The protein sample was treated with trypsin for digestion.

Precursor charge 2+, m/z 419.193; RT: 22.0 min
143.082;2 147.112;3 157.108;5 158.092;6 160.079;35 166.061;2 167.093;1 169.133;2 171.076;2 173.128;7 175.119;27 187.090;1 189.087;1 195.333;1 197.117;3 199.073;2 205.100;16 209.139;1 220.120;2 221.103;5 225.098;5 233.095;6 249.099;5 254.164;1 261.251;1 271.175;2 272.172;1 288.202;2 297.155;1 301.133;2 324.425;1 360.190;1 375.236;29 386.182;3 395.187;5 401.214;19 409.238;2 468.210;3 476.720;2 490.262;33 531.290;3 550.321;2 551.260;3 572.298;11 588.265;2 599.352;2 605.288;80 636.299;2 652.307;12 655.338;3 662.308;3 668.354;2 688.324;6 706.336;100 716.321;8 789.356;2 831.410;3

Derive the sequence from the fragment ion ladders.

Precursor neutral mass is 836.371 Da (m/z 419.193, charge state 2+).

y ladder, read from the C-terminal end, beginning with water plus a proton (19.018):
y1 175.119: +156.101 = R
y2 288.202: +113.083 = L/I
y3 375.236: +87.034 = S
y4 490.262: +115.026 = D
y5 605.288: +115.026 = D
y6 706.336: +101.048 = T
Gap between the last y ion and the whole peptide (MH+): 131.04 = M

Matched peptide: MTDDSIR. Calculated mass: 836.370 Da. The ladders do not distinguish L from I.

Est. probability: 0.99
Annotation: y1-H2O (157.11), y1-NH3 (158.09), y1 (175.12), a2 (205.10), b2 (233.10), y2-NH3 (271.18), y2 (288.20), y3 (375.24), y4 (490.26), y5-NH3 (588.27), y5 (605.29), y6-H2O (688.32), y6 (706.34)